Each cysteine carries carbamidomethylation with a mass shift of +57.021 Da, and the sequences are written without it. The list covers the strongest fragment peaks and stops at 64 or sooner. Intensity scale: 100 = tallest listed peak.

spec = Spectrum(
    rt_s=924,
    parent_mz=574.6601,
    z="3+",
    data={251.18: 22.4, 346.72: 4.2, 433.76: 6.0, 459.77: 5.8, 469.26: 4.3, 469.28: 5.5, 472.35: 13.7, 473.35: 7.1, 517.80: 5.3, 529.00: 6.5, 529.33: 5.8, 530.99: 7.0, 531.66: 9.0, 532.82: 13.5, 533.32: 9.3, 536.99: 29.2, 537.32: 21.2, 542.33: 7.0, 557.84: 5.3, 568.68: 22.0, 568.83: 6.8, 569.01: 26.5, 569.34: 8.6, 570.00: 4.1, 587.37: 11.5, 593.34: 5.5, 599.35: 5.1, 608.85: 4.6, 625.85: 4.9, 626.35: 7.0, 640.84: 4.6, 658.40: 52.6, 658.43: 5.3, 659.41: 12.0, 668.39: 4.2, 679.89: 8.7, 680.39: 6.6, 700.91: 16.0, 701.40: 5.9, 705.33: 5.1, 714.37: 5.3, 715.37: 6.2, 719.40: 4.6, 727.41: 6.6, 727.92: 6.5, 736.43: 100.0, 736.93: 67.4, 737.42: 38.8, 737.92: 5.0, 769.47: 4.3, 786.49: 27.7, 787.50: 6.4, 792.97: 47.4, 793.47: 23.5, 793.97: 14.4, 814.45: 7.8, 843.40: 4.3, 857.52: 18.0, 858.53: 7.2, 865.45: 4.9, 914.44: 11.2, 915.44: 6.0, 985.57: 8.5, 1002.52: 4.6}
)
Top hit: HLAGKTEQAKADLARL (0.99)
Modified residues: none
Cleavages seen: 10 of 15
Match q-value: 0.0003
Source protein: 28 kDa heat- and acid-stable phosphoprotein (PDAP1, Q13442)
Position in protein: 128-143
Taxon: Homo sapiens
Observed mass: 1720.958 Da
Specificity: one end was not made by the enzyme
Fragment matches: 251.18 [b2] | 472.35 [y4] | 532.82 [b10++] | 557.84 [y10++] | 587.37 [y5] | 625.85 [b12++] | 658.40 [y6] | 700.91 [y13++] | 719.40 [b7-H2O] | 736.43 [y14++] | 769.47 [y7-NH3] | 786.49 [y7] | 787.50 [y7 isotope] | 792.97 [y15++] | 857.52 [y8] | 858.53 [y8 isotope] | 865.45 [b8] | 985.57 [y9]

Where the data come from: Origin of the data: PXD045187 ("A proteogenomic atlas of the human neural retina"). Organism: Homo sapiens. The protease used was chymotrypsin. Instrument | timsTOF Pro 2. The fragment scans are low resolution (about ±0.5 m/z).